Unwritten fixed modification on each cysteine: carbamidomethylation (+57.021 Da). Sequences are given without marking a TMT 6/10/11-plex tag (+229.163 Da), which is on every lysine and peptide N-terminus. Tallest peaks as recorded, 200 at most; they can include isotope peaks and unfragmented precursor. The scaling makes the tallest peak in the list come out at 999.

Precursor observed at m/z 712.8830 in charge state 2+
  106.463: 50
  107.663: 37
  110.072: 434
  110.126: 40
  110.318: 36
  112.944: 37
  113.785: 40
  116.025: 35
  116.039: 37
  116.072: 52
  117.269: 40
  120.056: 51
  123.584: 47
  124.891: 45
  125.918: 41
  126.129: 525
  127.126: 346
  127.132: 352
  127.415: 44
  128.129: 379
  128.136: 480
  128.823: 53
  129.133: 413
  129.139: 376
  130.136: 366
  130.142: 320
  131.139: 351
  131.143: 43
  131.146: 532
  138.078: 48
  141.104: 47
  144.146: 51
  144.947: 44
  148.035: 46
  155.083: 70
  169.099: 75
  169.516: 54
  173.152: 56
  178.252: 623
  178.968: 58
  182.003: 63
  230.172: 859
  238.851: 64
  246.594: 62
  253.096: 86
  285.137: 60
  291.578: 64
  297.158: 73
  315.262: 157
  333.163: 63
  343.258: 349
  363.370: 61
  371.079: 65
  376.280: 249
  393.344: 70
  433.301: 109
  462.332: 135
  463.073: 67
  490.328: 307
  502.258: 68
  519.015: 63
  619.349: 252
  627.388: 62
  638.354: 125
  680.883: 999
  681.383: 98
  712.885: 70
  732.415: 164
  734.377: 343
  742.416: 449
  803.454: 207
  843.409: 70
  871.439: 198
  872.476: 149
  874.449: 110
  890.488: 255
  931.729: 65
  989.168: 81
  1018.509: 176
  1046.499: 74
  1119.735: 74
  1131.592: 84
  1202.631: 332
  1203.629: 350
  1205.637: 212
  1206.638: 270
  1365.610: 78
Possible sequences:
1. LFHDCM(+15.99)K (0.95)
Modified residues: oxidation on M6
Calculated monoisotopic mass: 1423.7358 Da
Error: +11.0 ppm
Intensity explained: 63%
Cleavages seen: 5 of 6
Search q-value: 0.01
Protein match: DNA primase (dnaG, B8FTY2)
Location: 562-568
Organism: Desulfitobacterium hafniense
Residues whose order the peaks leave open: C5-M6
Explained peaks:
376.280	y1
343.258	b1
490.328	b2
627.388	b3
742.416	b4
619.349	y3-CH4SO
734.377	y4-CH4SO
871.439	y5-CH4SO
1018.509	y6-CH4SO
315.262	a1
462.332	a2
680.883	parent-CH4SO++
712.885	parent++
110.072	imm H
230.172	intact tag
126.129	tag reporter
127.126	tag reporter
127.132	tag reporter
128.129	tag reporter
128.136	tag reporter
129.133	tag reporter
129.139	tag reporter
130.136	tag reporter
130.142	tag reporter
131.139	tag reporter
131.143	tag reporter
131.146	tag reporter
681.383	parent-CH4SO++ isotope

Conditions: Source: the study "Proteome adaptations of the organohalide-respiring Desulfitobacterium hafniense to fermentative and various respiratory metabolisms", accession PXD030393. Material from Desulfitobacterium hafniense DCB-2 was analysed. The proteins underwent trypsin digestion. Acquired on Orbitrap Fusion Lumos with HCD.